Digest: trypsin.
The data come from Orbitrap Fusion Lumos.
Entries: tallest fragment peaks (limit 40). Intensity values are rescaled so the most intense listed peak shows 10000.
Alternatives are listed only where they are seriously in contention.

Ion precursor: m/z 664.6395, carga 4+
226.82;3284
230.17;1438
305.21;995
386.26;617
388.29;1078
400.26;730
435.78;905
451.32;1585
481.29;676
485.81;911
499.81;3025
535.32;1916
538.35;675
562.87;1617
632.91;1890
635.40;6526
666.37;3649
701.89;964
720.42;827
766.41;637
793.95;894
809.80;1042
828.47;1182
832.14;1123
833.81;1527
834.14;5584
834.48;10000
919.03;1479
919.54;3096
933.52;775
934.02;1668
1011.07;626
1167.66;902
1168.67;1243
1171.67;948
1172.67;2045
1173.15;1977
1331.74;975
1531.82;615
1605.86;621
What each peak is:
* 305.21 = cleaved tag
* 400.26 = b5 2+
* 435.78 = b6 2+
* 451.32 = y1
* 499.81 = b7 2+
* 535.32 = b8 2+
* 538.35 = y2
* 562.87 = y5 2+
* 635.40 = y3
* 666.37 = b10 2+
* 701.89 = b11 2+
* 720.42 = y8 2+
* 766.41 = b12 2+
* 793.95 = y9 2+
* 1011.07 = b14 2+
* 1331.74 = b10
* 1531.82 = b12
ID: [+304.2071]-RGPAIAQAFDAEGK[+304.2071]PSK[+304.2071] [99%]
Modified residues: a TMTpro tag on the N-terminus, a TMTpro tag on K14 and a TMTpro tag on K17 | Precursor mass error: -1.4 ppm | Observed mass: 2654.529 Da